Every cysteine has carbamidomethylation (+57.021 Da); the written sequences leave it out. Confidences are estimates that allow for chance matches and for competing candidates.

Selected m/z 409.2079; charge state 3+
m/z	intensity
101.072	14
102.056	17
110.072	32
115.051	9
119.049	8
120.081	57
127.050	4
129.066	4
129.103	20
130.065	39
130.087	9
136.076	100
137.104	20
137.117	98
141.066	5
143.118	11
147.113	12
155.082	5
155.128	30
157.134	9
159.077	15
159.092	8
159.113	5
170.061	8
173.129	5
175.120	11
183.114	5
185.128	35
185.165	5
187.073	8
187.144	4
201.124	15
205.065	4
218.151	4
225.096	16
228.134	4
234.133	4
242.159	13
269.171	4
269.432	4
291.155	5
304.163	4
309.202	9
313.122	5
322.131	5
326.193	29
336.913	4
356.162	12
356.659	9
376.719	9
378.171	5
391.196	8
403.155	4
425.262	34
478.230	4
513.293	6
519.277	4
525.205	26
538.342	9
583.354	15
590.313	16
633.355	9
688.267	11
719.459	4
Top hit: SHGQDYLVGNK(+8) (prob. 99%)
PTMs: a heavy SILAC label on K11 | Elemental formula: C46[13C]6H80N14[15N]2O18 | Mass error: +3.3 ppm | Share of listed intensity explained: 44% | Bonds covered: 7 of 10 | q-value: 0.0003 | Neutral mass: 1224.602 Da | Residues the ladder does not order: S1-H2, G3-D5
Explained peaks: immonium Q = 101.07, immonium H = 110.07, immonium Y = 136.08, y1-H2O = 137.12, y1 = 155.13, b2 = 225.10, y2 = 269.17, y3 = 326.19, y4 = 425.26, b5 = 525.21, y5 = 538.34, b6 = 688.27

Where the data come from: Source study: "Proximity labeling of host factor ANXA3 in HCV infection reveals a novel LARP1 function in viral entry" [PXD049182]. The study looks for host proteins near annexin A3 (ANXA3) in hepatitis C virus-infected hepatoma cells, using BioID2 proximity labeling with SILAC quantification. ANXA3-BioID2 or BioID2-only cells, HCV-infected or uninfected, were biotin-labeled. The sample: organism: Homo sapiens; hepatitis C virus; strain: Huh7.5; material: cell lysate streptavidin pull-down; extract: biotinylated proteins, streptavidin enrichment, in-gel trypsin digest. Peptides were produced with trypsin as the protease. Measured on Q Exactive (HCD).